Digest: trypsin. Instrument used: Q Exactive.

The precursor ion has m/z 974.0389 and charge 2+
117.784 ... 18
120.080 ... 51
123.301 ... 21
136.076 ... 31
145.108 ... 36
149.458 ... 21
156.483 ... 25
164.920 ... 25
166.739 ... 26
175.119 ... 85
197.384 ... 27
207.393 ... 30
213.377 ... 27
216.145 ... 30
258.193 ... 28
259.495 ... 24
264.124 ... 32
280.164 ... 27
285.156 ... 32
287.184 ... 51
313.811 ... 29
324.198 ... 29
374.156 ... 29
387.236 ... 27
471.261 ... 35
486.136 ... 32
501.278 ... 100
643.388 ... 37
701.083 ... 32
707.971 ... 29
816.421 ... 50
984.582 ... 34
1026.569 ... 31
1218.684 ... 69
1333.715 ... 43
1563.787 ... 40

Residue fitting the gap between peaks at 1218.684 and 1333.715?
Subtraction gives 115.031, which matches the residue mass of aspartate (D) (115.027).

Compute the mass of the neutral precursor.
In daltons, 1946.063, from (m/z − 1.00728) × 2.

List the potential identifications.
1. (+144.10)-LENIDSFVELGQVALR 0.99

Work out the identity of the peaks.
175.119 y1; 643.388 y6; 984.582 y9; 1218.684 y11; 1333.715 y12; 258.193 b1; 387.236 b2; 501.278 b3; 816.421 b6; 285.156 GQV internal; 120.080 imm(F); 145.108 intact tag

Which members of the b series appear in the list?
b1, b2, b3 and b6.

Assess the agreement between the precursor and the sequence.
The error is +1.9 ppm relative to the theoretical m/z of 974.0370.